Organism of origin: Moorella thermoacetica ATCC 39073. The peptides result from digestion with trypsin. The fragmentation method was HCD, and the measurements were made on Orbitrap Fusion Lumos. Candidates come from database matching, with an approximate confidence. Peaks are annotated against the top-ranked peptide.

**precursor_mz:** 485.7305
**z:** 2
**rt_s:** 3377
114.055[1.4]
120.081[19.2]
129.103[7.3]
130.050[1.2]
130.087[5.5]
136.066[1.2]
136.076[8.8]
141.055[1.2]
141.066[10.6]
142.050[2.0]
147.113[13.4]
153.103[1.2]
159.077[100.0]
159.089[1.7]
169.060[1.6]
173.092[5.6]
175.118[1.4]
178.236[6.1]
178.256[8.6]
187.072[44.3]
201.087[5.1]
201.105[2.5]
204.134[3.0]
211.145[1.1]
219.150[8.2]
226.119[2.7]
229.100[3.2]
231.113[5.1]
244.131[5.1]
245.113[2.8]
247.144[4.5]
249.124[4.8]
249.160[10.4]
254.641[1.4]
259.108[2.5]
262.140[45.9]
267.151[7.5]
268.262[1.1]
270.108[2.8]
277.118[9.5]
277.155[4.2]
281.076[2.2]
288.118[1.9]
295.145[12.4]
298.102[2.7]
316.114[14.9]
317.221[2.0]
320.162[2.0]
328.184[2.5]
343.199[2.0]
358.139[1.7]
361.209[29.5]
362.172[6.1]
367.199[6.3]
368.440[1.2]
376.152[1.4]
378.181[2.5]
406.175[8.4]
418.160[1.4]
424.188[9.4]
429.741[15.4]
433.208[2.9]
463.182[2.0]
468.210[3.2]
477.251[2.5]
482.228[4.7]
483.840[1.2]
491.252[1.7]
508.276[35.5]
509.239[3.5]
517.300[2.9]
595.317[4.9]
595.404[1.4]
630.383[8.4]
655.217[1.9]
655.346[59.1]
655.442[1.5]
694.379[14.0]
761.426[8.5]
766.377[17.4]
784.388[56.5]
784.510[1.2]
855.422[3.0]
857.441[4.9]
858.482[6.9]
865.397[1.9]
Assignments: 147.113 y1 +K | 262.140 y2 +D | 361.209 y3 +V | 508.276 y4 +F | 254.641 y4++ | 655.346 y5 +F | 784.388 y6 +E | 855.422 y7 +A | 187.072 b2 +DA | 316.114 b3 +E | 463.182 b4 +F | 129.103 y1-H2O | 130.087 y1-NH3 | 244.131 y2-H2O | 245.113 y2-NH3 | 343.199 y3-H2O | 491.252 y4-NH3 | 766.377 y6-H2O | 169.060 b2-H2O | 298.102 b3-H2O | 159.077 a2 | 288.118 a3 | 173.092 internal AE-CO | 201.087 internal AE | 219.150 internal FV-CO | 247.144 internal FV | 249.124 internal EF-CO | 259.108 internal EF-H2O | 267.151 internal FF-CO | 277.118 internal EF | 295.145 internal FF | 362.172 internal FVD | 406.175 internal EFF-H2O | 424.188 internal EFF | 509.239 internal FFVD | 120.081 imm F
Hits:
1. DAEFFVDK: confident
Formula: C45H63N9O15 | Theoretical neutral mass: 969.4444 Da | Precursor error: +2.1 ppm | Share of listed intensity explained: 74% | Bond coverage: 7 of 7 | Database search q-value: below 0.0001 | Protein: Xylose import ATP-binding protein XylG (xylG, Q2RGX2) | Residues: 383-390 | Observed mass: 969.446 Da | Order taken from the database: none
Likely co-fragmented peptide: IYVLDYGK/2 at m/z 485.77, with 204.134 y2 | 277.155 b2 | 367.199 y3 | 482.228 y4 | 694.379 y6 | 857.441 y7